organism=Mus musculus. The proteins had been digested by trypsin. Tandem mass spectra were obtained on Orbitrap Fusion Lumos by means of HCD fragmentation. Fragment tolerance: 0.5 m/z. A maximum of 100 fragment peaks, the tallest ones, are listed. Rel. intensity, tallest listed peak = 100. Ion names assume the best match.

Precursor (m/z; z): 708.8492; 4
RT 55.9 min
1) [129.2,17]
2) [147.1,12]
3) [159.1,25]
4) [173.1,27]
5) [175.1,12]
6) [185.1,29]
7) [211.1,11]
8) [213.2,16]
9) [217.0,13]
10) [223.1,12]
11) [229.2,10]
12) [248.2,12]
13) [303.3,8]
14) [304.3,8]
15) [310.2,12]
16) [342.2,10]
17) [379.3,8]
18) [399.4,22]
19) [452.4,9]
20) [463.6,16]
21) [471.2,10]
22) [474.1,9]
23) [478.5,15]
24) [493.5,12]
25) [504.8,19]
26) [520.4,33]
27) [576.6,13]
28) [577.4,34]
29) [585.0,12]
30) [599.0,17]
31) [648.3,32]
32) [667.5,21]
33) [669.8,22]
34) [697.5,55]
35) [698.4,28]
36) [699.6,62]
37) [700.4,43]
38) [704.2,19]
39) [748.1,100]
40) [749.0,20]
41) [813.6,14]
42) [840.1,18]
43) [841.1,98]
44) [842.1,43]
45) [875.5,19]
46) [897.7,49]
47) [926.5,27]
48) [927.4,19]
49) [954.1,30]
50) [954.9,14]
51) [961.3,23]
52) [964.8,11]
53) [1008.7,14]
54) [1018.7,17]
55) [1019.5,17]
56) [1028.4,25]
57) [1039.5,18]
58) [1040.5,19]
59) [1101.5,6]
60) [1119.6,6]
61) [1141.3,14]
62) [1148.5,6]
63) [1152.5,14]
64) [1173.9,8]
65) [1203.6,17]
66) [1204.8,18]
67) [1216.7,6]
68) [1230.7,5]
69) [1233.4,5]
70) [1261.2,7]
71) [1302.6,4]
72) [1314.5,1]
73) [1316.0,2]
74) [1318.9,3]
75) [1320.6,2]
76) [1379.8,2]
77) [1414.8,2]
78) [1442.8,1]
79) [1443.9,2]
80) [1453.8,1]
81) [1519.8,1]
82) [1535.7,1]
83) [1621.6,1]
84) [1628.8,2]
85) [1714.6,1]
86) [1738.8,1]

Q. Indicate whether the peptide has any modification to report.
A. No modification to report.

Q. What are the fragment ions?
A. y13(2+) at 748.1, y14(2+) at 841.1, y12(2+) at 697.5, y15(2+) at 897.7, b9(2+) at 520.4, y16(2+) at 954.1, b8 at 926.5, imm W at 159.1, b7(2+) at 399.4, b11(2+) at 669.8, b8+i at 927.4, b9 at 1039.5, y17(2+) at 1018.7, y15(3+) at 599.0, b8(2+) at 463.6, b14(2+) at 813.6, b10 at 1152.5, y1 at 175.1, b21(2+) at 1216.7

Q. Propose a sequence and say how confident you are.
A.
- HVEFQGVEILWTGEEAESRHPPER - 99%

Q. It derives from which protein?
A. PH and SEC7 domain-containing protein 3 (Psd3, Q2PFD7), residues 290 to 313.

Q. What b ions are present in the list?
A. b7, b8, b9, b10, b11, b14 and b21.

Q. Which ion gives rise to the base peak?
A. The peak at m/z 748.1 comes from y13(2+), that is, the last 13 residues (TGEEAESRHPPER), charge 2+.